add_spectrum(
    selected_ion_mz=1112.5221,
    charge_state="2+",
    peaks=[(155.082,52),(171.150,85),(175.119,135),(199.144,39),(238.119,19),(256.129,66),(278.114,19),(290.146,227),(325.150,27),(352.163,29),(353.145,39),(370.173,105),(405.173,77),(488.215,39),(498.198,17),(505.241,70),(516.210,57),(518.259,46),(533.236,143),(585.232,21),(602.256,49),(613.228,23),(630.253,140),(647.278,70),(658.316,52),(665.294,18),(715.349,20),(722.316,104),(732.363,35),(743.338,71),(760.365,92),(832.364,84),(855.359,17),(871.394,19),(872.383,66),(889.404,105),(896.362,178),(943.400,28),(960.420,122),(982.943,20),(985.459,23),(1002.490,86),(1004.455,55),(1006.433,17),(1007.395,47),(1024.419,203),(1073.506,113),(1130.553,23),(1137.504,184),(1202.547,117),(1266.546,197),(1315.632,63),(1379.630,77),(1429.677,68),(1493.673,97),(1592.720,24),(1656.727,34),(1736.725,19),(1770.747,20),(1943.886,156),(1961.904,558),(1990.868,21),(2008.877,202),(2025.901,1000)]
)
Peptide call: VVPGTNYNLEIQC[+71.0371]GM[+15.9949]IDDR
Match probability: 0.90
Not ruled out: n/a
Modified residues: propionamide on C13 and oxidation on M15 | Calculated monoisotopic mass: 2223.0300 Da | Precursor mass error: -0.2 ppm | Share of listed intensity explained: 78% | Cleavages seen: 14 of 18 | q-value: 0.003 | From protein: Sodium stibogluconate resistance protein (Tb07.27E10.660, Q57ZF5) | Neutral mass: 2223.030 Da | Stretches of unproven order: P3-N6
Identified fragments: 155.082 (int(PG)), 171.150 (a2), 175.119 (y1), 199.144 (b2), 238.119 (int(PGT-H2O)), 256.129 (int(PGT)), 278.114 (int(NY)), 290.146 (y2), 370.173 (int(PGTN)), 405.173 (y3), 505.241 (int(NYNL)), 518.259 (y4), 533.236 (int(PGTNY)), 647.278 (y5-H2O), 658.316 (y6-CH4SO), 665.294 (y5), 722.316 (y6), 832.364 (y7-CH4SO), 896.362 (y7), 960.420 (y8-CH4SO), 1004.455 (y17-H2O²⁺), 1007.395 (y8-NH3), 1024.419 (y8), 1073.506 (y9-CH4SO), 1137.504 (y9), 1202.547 (y10-CH4SO), 1266.546 (y10), 1315.632 (y11-CH4SO), 1379.630 (y11), 1429.677 (y12-CH4SO), 1493.673 (y12), 1656.727 (y13), 1961.904 (y17-CH4SO), 2008.877 (y17-NH3), 2025.901 (y17)

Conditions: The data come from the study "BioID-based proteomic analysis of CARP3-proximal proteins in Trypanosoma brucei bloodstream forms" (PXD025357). Sample from Trypanosoma brucei. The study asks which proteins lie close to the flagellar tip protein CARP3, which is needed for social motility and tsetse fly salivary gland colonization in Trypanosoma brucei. Sample details: material: cells; time: bloodstream form. The digesting enzyme was trypsin. Measurements were performed with Q Exactive as the instrument. Fragment peaks have been charge-reduced to 1+ wherever their charge could be determined.